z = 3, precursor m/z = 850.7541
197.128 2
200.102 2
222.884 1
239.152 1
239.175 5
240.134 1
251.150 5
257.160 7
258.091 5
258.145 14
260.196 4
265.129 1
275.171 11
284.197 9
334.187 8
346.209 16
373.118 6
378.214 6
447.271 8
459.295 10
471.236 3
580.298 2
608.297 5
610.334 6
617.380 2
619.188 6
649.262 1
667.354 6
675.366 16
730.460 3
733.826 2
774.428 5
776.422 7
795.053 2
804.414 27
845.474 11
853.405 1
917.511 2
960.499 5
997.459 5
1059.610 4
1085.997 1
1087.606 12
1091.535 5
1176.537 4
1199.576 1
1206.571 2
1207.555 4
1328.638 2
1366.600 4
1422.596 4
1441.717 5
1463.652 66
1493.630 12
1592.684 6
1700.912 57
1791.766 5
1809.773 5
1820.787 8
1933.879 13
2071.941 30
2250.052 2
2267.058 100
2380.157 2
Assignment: AVIPVHLYGHPC[+57.0215]DMDAVSELAQK - confident, 99%
Calculated mass: 2549.2407 Da | Precursor mass error: -0.1 ppm | Share of listed intensity explained: 66% | Backbone bonds with an ion: 16 of 22 | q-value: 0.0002 | Protein: Putative PLP-dependent glutamine-scyllo-inositol transaminase (NVIE_023850, A0A060HT36) | Residues: 126-148 | Observed mass: 2549.240 Da | Order not shown by the fragments: A1-V2, P4-H6, G9-H10, S18-E19, Q22-K23
Peak identities:
275.171  y2
346.209  y3
459.295  y4
675.366  y6
774.428  y7
845.474  y8
960.499  y9
1091.535  y10
1206.571  y11
1366.600  y12
1463.652  y13
1820.787  y16
1933.879  y17
2267.058  y20
2380.157  y21
284.197  b3
617.380  b6
730.460  b7
447.271  b8++
1087.606  b10
853.405  b15++
257.160  y2-H2O
258.145  y2-NH3
2250.052  y20-NH3
1441.717  b13-H2O
1059.610  a10
197.128  int PV
200.102  int AQ
251.150  int HL
258.091  int PC[+57.0215]
334.187  int PVH
373.118  int PC[+57.0215]D
471.236  int HLYG
610.334  int PVHLY
619.188  int PC[+57.0215]DMD
667.354  int PVHLYG

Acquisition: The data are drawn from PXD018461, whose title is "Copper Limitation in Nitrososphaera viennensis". The material is from Nitrososphaera viennensis EN76. Conditions of this sample: strain: EN76; material: cells; treatment: copper limitation (TETA chelator); time: 13 days; extract: TRIzol protein extract. Proteins were proteolysed with trypsin. MS instrument: Q Exactive Plus. Multiply charged fragments may be listed at their singly charged m/z, since the data were charge-deconvoluted.